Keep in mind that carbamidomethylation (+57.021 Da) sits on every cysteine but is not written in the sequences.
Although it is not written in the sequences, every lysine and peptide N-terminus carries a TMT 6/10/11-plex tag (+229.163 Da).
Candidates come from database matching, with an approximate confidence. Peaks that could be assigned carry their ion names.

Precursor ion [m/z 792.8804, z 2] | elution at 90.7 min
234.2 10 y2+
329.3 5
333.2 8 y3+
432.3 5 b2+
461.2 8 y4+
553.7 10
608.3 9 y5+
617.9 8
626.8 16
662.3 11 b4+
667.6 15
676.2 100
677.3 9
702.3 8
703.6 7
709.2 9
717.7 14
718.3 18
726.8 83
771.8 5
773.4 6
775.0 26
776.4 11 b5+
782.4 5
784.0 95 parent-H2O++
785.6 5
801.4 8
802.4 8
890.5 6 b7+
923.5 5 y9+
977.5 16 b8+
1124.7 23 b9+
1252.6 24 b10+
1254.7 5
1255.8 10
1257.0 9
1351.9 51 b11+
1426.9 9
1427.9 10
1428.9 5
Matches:
  MATENGGSFQVTN	secure
Chemical formula: C63[13C]4H106N17[15N]O24S
Share of listed intensity explained: 40%
Backbone bonds with an ion: 8 of 12
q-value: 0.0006
Protein: ornithine carbamoyltransferase (PAPYR_676, M4QW99)
Protein positions: 258-270
Species: Paratrimastix pyriformis
Termini: one end was not made by the enzyme
Stretches of unproven order: M1-A2, T3-E4, T12-N13

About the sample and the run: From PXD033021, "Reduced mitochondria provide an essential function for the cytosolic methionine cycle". The sample is from Paratrimastix pyriformis. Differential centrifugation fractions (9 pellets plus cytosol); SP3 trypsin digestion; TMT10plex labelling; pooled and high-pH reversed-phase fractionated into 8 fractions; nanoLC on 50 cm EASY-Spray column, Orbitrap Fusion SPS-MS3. Conditions of this sample: material: cells; tmt channels: differential centrifugation subcellular fractions (LOPIT). Digestion was done with trypsin. Which instrument and fragmentation? Orbitrap Fusion and CID. MS2 resolution: low (0.5 m/z tolerance).